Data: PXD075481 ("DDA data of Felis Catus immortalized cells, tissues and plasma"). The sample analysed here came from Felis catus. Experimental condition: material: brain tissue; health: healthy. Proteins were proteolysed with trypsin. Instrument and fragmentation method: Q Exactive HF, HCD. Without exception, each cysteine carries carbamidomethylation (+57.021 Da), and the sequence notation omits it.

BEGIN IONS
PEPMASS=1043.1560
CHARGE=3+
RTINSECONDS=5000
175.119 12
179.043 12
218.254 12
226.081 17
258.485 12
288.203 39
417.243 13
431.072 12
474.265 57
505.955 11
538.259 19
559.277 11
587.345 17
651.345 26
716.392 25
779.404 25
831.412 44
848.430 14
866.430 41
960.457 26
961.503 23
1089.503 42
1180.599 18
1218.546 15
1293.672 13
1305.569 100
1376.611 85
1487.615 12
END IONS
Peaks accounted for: 1305.569 = y11, 1376.611 = y12, 474.265 = y4, 831.412 = y7, 1089.503 = y9, 866.430 = b8, 288.203 = y2, 651.345 = b6, 960.457 = y8, 779.404 = b7, 716.392 = y6, 961.503 = b9-H2O, 538.259 = b5, 1180.599 = b11, 587.345 = y5, 1218.546 = y10, 848.430 = b8-H2O, 1293.672 = b12, 417.243 = y3, 175.119 = y1
Ranked matches:
1. IAESHLQSISNLSENQASEEEDELGELR (secure)
Formula: C128H207N37O54; Monoisotopic mass: 3126.4589 Da; Bond coverage: 18 of 27; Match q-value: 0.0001; Source protein: Protein phosphatase 1 regulatory subunit 1B (PPP1R1B, A0ABI7ZN14); Protein positions: 85-112